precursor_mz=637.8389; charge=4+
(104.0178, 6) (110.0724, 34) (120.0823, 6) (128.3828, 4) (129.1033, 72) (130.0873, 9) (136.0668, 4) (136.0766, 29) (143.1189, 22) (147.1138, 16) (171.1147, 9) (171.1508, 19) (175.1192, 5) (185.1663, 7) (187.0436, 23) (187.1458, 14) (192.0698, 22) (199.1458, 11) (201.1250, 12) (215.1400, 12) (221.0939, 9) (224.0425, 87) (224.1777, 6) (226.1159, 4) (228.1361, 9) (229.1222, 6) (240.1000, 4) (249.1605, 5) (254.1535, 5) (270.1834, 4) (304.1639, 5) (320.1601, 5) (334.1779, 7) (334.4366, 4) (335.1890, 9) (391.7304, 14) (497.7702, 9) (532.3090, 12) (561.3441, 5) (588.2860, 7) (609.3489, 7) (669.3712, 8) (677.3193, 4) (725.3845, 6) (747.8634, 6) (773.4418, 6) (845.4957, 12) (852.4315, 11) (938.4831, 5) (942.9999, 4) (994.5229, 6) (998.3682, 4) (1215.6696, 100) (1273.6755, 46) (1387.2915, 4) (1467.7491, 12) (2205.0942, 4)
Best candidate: KLYGVIGNPIGHSMSPDIHNASLK, probability 0.90
Chemical formula: C113H182N32O33S | Precursor error: -0.1 ppm | Share of listed intensity explained: 36% | Bond coverage: 7 of 23 | Source protein: Shikimate dehydrogenase (NADP(+)) (aroE, P54374) | Residues whose order the peaks leave open: K1-V5, I6-N8, P9-S15, P16-D17, N20-L23
Fragment annotation: y1 at 147.1138, y5 at 532.3090, y6 at 669.3712, y6 2+ at 335.1890, y7 2+ at 391.7304, y9 at 994.5229, y9 2+ at 497.7702, y16 2+ at 852.4315, b5 at 561.3441, b8 at 845.4957, y1-H2O at 129.1033, y1-NH3 at 130.0873, y4-NH3 2+ at 201.1250, b2-H2O at 224.1777, b14-H2O 2+ at 725.3845, GVI internal at 270.1834, YGV internal at 320.1601, LYG internal at 334.1779, Imm-H at 110.0724, Imm-Y at 136.0766

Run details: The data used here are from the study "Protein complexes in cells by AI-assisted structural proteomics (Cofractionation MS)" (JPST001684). organism=Bacillus subtilis subsp. subtilis str. 168. Sample details: strain: 168. The proteins had been digested by trypsin. The peptides were measured on Q Exactive.